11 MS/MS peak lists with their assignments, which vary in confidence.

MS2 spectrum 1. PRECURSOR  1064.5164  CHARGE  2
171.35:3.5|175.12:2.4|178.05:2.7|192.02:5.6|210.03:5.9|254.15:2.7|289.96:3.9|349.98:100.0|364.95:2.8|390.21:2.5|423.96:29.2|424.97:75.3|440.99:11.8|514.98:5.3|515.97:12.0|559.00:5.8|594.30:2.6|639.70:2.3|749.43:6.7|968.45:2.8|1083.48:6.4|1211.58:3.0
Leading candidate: GTLSTESGALKDNPYGFNTR
Certainty: probable, 90%
Chemical formula: C91H142N26O33; Matched intensity: 8%
Fragment assignments: 175.12 y1; 390.21 y3; 594.30 y5; 968.45 y8; 1083.48 y9; 1211.58 y10; 254.15 b3-H2O

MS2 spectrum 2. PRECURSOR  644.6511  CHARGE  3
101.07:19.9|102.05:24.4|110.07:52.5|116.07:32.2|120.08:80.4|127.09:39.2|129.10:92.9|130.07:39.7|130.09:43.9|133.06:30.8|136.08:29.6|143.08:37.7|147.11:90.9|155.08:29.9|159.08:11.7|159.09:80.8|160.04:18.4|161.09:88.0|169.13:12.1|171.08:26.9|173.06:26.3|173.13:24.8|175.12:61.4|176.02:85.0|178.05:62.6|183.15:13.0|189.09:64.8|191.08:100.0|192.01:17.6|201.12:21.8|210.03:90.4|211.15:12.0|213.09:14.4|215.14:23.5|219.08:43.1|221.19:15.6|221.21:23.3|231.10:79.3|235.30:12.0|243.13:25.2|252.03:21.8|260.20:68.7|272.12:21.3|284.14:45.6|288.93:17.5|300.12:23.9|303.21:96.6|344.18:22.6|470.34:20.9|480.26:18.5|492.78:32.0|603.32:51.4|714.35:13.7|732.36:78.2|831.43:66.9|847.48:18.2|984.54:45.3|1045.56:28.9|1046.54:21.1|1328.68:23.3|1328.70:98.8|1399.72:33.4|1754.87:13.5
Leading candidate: M[Oxidation]ADDAELSVHETFPILK
Certainty: probable, 90%
Chemical formula: C85H134N20O29S; Matched intensity: 29%
Fragment assignments: 147.11 y1; 260.20 y2; 470.34 y4; 847.48 y7; 984.54 y8; 492.78 y8(2+); 219.08 b2; 129.10 y1-H2O; 130.09 y1-NH3; 155.08 b2-CH4SO; 191.08 a2; 102.05 immonium E; 110.07 immonium H; 120.08 immonium F

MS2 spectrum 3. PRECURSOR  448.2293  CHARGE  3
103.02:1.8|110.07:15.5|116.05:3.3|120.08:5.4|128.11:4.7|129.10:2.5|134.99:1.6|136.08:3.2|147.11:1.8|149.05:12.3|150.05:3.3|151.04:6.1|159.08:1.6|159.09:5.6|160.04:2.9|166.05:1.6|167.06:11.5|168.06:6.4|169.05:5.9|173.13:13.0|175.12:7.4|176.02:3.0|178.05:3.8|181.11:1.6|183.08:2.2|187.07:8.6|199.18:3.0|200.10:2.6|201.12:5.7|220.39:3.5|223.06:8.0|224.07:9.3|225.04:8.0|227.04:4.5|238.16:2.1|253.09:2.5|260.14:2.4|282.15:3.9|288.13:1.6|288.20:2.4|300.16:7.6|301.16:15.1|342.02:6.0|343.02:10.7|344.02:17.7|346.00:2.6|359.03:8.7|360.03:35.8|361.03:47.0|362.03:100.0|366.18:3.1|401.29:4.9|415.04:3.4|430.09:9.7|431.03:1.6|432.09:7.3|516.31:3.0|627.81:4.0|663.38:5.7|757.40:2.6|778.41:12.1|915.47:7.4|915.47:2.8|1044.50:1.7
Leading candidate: AQDIHDFDLLR
Certainty: probable, 90%
Chemical formula: C59H91N17O19; Matched intensity: 14%
Fragment assignments: 175.12 y1; 288.20 y2; 401.29 y3; 516.31 y4; 663.38 y5; 778.41 y6; 915.47 y7; 200.10 b2; 627.81 y10-NH3(2+); 183.08 b2-NH3; 110.07 immonium H; 120.08 immonium F

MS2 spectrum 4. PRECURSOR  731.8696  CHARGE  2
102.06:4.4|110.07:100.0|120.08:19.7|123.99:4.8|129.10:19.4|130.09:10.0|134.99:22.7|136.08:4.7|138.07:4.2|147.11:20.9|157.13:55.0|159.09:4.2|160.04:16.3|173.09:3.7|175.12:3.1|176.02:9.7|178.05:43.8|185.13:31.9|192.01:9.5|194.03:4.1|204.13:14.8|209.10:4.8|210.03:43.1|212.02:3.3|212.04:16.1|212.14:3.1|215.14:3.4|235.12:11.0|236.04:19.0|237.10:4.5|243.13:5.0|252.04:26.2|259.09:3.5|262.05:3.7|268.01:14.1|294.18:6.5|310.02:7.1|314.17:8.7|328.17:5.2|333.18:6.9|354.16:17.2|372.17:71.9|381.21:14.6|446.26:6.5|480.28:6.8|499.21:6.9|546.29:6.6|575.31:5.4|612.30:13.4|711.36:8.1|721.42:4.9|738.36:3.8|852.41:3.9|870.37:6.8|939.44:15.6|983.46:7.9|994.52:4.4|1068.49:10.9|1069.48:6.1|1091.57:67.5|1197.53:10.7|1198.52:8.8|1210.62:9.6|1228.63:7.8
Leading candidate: YAHPGSEGAIVSFK
Certainty: confident, 99%
Chemical formula: C67H99N17O20; Matched intensity: 56%
Fragment assignments: 147.11 y1; 294.18 y2; 381.21 y3; 480.28 y4; 721.42 y7; 994.52 y10; 1091.57 y11; 546.29 y11(2+); 1228.63 y12; 372.17 b3; 870.37 b9; 983.46 b10; 129.10 y1-H2O; 130.09 y1-NH3; 1210.62 y12-H2O; 354.16 b3-H2O; 157.13 internal AI-CO; 185.13 internal AI; 209.10 internal AH; 235.12 internal HP; 499.21 internal PGSEGA; 102.06 immonium E; 110.07 immonium H; 120.08 immonium F; 136.08 immonium Y

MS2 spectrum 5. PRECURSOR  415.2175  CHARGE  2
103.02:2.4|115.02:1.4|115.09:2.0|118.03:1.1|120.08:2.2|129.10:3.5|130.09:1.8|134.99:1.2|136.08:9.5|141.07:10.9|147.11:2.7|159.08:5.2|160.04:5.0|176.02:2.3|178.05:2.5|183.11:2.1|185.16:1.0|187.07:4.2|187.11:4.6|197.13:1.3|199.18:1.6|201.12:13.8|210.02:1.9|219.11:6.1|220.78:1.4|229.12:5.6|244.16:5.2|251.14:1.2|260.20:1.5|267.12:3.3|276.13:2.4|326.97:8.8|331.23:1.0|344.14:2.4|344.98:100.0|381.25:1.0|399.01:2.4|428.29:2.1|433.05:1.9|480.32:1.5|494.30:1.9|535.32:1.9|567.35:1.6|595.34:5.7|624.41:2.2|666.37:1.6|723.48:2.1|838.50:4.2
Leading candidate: YMGFALK
Certainty: probable, 90%
Chemical formula: C40H60N8O9S; Matched intensity: 11%
Fragment assignments: 147.11 y1; 260.20 y2; 331.23 y3; 535.32 y5; 666.37 y6; 129.10 y1-H2O; 130.09 y1-NH3; 267.12 a2; 120.08 immonium F; 136.08 immonium Y

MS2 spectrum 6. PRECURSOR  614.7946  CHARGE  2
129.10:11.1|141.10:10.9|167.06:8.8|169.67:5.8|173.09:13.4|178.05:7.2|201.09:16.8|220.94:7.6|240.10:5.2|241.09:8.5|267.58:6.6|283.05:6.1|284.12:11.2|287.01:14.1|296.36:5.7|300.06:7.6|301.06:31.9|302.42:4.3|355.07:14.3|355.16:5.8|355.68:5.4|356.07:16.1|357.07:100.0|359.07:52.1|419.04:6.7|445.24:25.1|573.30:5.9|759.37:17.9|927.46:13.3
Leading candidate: EATPADAGAPSGGK
Certainty: probable, 90%
Chemical formula: C50H81N15O21; Matched intensity: 26%
Fragment assignments: 445.24 y5; 573.30 y7; 759.37 y9; 927.46 y11; 201.09 b2; 129.10 y1-H2O; 284.12 b3-H2O; 173.09 a2

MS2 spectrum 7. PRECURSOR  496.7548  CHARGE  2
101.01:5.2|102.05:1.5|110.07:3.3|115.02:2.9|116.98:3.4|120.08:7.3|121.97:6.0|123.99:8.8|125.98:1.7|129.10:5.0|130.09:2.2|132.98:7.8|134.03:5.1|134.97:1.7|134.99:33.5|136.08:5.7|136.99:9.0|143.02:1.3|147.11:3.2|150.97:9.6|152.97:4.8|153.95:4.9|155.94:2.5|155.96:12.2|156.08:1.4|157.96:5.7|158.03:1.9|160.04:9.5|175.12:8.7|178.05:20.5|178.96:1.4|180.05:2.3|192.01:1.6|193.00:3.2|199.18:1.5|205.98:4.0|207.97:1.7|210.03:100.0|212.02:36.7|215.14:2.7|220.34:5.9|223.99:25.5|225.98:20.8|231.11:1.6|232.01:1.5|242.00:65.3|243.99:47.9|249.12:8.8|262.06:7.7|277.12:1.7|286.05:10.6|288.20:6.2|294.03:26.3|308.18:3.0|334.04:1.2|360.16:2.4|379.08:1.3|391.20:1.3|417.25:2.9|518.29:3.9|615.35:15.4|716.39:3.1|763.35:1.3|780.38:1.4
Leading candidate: EFTPTELR
Certainty: probable, 90%
Chemical formula: C44H69N11O15; Matched intensity: 10%
Fragment assignments: 175.12 y1; 288.20 y2; 417.25 y3; 518.29 y4; 615.35 y5; 308.18 y5(2+); 716.39 y6; 277.12 b2; 360.16 b3-H2O; 102.05 a1; 249.12 a2; 120.08 immonium F

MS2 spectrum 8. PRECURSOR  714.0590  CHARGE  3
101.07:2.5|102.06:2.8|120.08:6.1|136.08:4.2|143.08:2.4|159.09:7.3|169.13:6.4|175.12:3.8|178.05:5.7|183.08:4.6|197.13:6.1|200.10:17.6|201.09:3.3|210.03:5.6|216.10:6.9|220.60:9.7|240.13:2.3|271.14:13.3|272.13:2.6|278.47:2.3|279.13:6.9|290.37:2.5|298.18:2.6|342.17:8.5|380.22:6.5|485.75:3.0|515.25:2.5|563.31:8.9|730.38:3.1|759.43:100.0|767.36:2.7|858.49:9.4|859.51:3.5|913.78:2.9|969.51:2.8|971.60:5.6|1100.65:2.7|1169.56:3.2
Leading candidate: AQAAIADGSLAAEIVPVTVTSR
Certainty: probable, 90%
Chemical formula: C92H158N26O32; Matched intensity: 75%
Fragment assignments: 175.12 y1; 563.31 y5; 759.43 y7; 380.22 y7(2+); 858.49 y8; 971.60 y9; 1100.65 y10; 200.10 b2; 271.14 b3; 342.17 b4; 969.51 b11; 1169.56 b13; 183.08 b2-NH3; 767.36 b9-H2O; 143.08 internal AA; 169.13 internal VP-CO; 197.13 internal VP; 201.09 internal AE; 272.13 internal AAE; 298.18 internal PVT; 101.07 immonium Q; 102.06 immonium E

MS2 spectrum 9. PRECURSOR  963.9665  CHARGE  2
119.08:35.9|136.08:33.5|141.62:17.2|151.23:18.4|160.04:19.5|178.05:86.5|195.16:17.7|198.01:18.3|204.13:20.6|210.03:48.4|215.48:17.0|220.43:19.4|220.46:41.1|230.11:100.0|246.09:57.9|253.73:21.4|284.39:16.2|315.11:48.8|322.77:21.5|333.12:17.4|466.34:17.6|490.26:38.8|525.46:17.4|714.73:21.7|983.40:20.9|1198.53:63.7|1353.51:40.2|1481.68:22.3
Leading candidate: TQESAIVGNTC[Carbamidomethyl]LYGATGGK
Certainty: possible, 60%
Fragment assignments: 204.13 y2; 490.26 y6; 1198.53 y12; 230.11 b2; 136.08 immonium Y

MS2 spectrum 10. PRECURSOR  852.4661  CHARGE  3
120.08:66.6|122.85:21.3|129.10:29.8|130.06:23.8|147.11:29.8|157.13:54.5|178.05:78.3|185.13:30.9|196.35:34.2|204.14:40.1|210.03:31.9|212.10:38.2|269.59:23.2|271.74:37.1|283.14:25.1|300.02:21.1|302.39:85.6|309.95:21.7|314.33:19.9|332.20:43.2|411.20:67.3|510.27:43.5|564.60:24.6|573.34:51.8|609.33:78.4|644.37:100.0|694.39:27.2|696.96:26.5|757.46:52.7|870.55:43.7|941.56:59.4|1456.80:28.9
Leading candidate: ALPNAQVVTFETSQQALLALQQGK
Certainty: probable, 90%
Chemical formula: C113H187N31O36; Matched intensity: 60%
Fragment assignments: 147.11 y1; 204.14 y2; 332.20 y3; 573.34 y5; 644.37 y6; 757.46 y7; 870.55 y8; 185.13 b2; 694.39 b7; 129.10 y1-H2O; 157.13 a2; 212.10 internal PN; 283.14 internal PNA; 411.20 internal PNAQ; 510.27 internal PNAQV; 609.33 internal PNAQVV; 120.08 immonium F

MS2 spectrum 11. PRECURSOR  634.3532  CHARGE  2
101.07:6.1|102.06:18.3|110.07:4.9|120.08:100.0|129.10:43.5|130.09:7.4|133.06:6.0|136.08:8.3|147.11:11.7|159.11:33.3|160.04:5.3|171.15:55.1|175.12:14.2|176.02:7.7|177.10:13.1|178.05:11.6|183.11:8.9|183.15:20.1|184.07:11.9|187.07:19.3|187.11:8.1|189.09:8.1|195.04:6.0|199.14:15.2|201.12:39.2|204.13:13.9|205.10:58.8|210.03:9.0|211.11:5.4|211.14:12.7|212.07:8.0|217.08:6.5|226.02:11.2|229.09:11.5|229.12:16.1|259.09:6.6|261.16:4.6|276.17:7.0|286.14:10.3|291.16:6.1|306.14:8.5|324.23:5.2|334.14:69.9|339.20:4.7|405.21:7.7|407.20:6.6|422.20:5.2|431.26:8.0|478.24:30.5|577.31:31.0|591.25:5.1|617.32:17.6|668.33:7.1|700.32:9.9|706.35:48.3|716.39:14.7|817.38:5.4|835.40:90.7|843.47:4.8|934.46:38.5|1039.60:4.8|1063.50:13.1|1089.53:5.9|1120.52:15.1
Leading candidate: NNPLLVGEAGVGK
Certainty: probable, 90%
Chemical formula: C55H94N16O18; Matched intensity: 15%
Fragment assignments: 147.11 y1; 204.13 y2; 431.26 y5; 617.32 y7; 716.39 y8; 1039.60 y11; 229.09 b2; 129.10 y1-H2O; 130.09 y1-NH3; 187.11 y2-NH3; 212.07 b2-NH3; 422.20 b4-NH3; 102.06 immonium E

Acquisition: Cleavage enzyme: trypsin. Acquisition instrument: Orbitrap Fusion. Fragments with a clear isotope pattern were recalculated as singly charged ions.